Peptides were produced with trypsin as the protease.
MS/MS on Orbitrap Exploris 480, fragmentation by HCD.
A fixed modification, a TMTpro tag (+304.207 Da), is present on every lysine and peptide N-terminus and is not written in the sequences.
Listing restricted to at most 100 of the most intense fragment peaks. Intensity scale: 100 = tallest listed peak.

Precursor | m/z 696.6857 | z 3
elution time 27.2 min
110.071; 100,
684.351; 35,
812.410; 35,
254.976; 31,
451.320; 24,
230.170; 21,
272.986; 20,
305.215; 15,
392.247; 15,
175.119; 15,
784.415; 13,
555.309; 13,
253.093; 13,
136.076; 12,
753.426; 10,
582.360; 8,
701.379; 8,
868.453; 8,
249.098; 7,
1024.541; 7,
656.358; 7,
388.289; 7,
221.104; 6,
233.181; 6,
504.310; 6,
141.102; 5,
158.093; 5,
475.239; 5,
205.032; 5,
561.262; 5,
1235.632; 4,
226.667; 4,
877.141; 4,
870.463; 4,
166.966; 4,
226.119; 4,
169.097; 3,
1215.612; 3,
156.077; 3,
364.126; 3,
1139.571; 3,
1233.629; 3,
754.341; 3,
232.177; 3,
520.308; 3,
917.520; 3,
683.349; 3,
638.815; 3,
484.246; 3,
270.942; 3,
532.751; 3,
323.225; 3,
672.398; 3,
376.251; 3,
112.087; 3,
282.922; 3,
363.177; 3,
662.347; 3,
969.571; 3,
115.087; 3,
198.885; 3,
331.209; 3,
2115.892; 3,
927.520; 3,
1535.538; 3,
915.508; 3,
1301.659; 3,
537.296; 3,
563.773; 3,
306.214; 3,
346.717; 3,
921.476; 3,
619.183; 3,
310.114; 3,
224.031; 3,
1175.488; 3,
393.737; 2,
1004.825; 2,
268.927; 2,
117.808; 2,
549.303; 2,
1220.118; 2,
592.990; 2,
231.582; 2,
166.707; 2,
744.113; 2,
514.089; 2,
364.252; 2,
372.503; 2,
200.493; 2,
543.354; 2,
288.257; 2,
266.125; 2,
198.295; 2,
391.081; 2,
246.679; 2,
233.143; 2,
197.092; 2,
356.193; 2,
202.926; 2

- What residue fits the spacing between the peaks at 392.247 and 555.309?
  The step is 163.062; tyrosine (Y) has residue mass 163.063 and matches it.

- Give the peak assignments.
  y(1) 451.320 | y(2) 582.360 | y(4) 753.426 | y(5) 868.453 | y(7) 1024.541 | y(8) 1139.571 | y(9)++ 638.815 | b(1) 392.247 | b(2) 555.309 | b(3) 684.351 | b(4) 812.410 | b(5)++ 475.239 | b(6)++ 532.751 | b(7)++ 561.262 | b(2)-H2O 537.296 | a(1) 364.252 | a(3) 656.358 | a(4) 784.415 | int(HN(deam)) 253.093 | int(QH) 266.125 | int(HN(deam)G) 310.114 | imm(H) 110.071 | imm(Y) 136.076 | tag ion 305.215

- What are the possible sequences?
  SYEQHN(deam)GVDGNMK 99%

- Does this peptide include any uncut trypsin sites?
  The peptide contains none.

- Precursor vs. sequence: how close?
  Since the calculated m/z is 696.6819, the error works out to +5.4 ppm.

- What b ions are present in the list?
  b1, b2, b3, b4, b5, b6 and b7.

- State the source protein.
  Metastasis-associated protein MTA1 (MTA1, Q13330), residues 584 to 596.